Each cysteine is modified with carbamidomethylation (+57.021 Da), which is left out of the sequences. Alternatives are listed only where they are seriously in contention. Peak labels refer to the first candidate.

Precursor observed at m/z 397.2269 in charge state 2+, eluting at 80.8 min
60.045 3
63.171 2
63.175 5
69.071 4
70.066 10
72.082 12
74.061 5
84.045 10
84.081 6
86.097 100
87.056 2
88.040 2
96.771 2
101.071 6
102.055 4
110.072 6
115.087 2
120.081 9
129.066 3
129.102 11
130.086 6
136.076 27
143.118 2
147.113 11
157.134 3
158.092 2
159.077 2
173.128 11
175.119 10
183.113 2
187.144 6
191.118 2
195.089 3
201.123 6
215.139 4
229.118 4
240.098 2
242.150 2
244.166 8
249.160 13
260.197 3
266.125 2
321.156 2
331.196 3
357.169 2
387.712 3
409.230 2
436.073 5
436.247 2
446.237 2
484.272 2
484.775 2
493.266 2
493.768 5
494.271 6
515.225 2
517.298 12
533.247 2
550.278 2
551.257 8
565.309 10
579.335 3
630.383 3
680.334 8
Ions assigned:
- y1 +K, 147.113
- y2 +P, 244.166
- y3 +S, 331.196
- y5 +SV, 517.298
- y6 +L, 630.383
- y1-H2O, 129.102
- y1-NH3, 130.086
- a2, 249.160
- int. LS-CO, 173.128
- int. LS-H2O, 183.113
- int. LS, 201.123
- Imm-S, 60.045
- Imm-P, 70.066
- Imm-V, 72.082
- Imm-K-NH3, 84.081
- Imm-L/I, 86.097
- Imm-Y, 136.076
Proposed sequence: YLSVSPK (70%)

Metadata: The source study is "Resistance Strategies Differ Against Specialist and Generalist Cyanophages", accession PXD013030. The sample: organism: Synechococcus; treatment: cyanophage infection. Digestion protease: trypsin. MS2 spectra: HCD, acquired on Q Exactive.